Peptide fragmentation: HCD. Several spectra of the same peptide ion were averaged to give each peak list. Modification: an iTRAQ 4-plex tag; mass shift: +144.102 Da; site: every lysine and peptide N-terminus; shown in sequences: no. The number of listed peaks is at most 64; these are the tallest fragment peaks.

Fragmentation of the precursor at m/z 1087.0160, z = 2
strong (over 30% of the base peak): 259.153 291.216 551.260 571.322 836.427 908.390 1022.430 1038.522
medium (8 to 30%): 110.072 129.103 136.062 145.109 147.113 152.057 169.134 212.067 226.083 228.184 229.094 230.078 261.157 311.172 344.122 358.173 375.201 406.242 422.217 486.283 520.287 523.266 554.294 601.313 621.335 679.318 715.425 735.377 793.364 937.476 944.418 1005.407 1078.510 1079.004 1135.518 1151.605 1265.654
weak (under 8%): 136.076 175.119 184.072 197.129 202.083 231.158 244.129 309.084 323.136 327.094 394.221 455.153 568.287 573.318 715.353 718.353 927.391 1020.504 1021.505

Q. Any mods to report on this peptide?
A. No modification to report.

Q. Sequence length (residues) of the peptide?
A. Residues: 16.

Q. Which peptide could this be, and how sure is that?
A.
* NYEQNDNITTTNTNDK (confidence 99%)

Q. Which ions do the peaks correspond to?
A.
ion	m/z
y1+	291.216
b1+	259.153
b3+	551.260
y8+	1038.522
b6+	908.390
b7+	1022.430
y6+	836.427
whole tag	145.109
y7+	937.476
b4+	679.318
y5+	735.377
b2+	422.217
y4+	621.335
y3+	520.287
y2+	406.242
b8+	1135.518
b5+	793.364
internal ND	230.078
a3+	523.266
parent-NH3++ isotope	1079.004
b7-NH3+	1005.407
y10+	1265.654
internal NDN	344.122
y9+	1151.605
parent-NH3++	1078.510
y8-H2O+ isotope	1021.505
y5-NH3+	718.353
a2+	394.221
y8-H2O+	1020.504
a1+	231.158
internal ND-CO	202.083
immonium Y	136.076

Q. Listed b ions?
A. b1, b2, b3, b4, b5, b6, b7 and b8.

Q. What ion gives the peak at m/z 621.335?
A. m/z 621.335 is labelled y4+, which refers to the last 4 residues (TNDK), charge 1+.